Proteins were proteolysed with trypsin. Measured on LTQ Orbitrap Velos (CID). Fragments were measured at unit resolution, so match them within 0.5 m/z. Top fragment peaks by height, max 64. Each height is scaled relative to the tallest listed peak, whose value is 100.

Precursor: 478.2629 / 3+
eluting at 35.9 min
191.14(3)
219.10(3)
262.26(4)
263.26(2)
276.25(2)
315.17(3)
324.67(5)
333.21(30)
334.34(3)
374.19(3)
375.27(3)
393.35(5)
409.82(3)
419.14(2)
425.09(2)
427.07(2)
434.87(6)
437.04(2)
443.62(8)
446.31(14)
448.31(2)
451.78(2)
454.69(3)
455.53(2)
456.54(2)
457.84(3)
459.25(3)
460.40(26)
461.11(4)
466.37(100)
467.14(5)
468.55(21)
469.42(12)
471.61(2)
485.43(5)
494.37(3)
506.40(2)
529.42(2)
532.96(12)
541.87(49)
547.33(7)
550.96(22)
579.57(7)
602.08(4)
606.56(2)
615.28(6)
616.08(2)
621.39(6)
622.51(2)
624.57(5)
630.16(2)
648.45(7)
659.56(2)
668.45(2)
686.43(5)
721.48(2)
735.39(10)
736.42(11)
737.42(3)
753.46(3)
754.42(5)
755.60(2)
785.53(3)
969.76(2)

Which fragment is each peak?
276.25 → y2
315.17 → y3-H2O
324.67 → y6++
333.21 → y3
393.35 → b8++
409.82 → y8++
443.62 → b9++
446.31 → y4
466.37 → y9++
494.37 → b10++
541.87 → b11-H2O++
547.33 → y5
550.96 → b11++
624.57 → y12++
648.45 → y6
686.43 → b7
785.53 → b8

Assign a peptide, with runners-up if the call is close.
GQTQSLAVTTLGTR [99%]

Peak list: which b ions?
b7, b8, b9, b10 and b11.

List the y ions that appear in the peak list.
y2, y3, y4, y5, y6, y8, y9 and y12.